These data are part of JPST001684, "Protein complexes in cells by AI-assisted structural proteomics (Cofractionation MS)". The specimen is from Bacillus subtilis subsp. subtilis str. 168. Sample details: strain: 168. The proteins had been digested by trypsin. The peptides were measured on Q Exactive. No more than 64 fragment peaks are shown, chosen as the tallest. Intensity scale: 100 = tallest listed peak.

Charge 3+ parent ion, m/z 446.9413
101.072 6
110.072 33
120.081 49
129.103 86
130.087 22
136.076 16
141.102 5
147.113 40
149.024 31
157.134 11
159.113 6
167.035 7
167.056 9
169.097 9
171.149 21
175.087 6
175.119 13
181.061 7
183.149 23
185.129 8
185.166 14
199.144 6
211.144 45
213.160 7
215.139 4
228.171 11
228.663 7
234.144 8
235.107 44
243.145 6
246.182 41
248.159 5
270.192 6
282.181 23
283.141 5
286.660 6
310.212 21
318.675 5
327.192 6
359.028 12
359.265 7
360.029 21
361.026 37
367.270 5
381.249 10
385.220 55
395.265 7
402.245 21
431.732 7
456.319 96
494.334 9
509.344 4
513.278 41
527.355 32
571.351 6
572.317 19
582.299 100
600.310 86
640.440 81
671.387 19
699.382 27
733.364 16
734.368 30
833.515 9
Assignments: {"y1": 147.113, "y2": 246.182, "y3": 359.265, "y4": 456.319, "y4^2+": 228.663, "y5": 527.355, "y6": 640.440, "b2": 270.192, "b3": 385.220, "b4": 513.278, "b5": 600.310, "b6": 699.382, "y1-H2O": 129.103, "y1-NH3": 130.087, "y2-H2O": 228.171, "b5-H2O": 582.299, "a5": 572.317, "a6": 671.387, "internal AP-CO": 141.102, "internal LA-CO": 157.134, "internal AP": 169.097, "internal PL-CO": 183.149, "internal LA": 185.129, "internal VL-CO": 185.166, "internal PL": 211.144, "internal VL": 213.160, "internal LAP": 282.181, "internal PLV": 310.212, "internal VLAP": 381.249, "internal LAPL": 395.265, "imm. Q": 101.072}
Putative IDs:
- RIDQSVLAPLVK (99%)
Share of listed intensity explained: 67% | Protein: Inositol-1-monophosphatase (suhB, Q45499) | Location: 168-179 | Taxon: Bacillus subtilis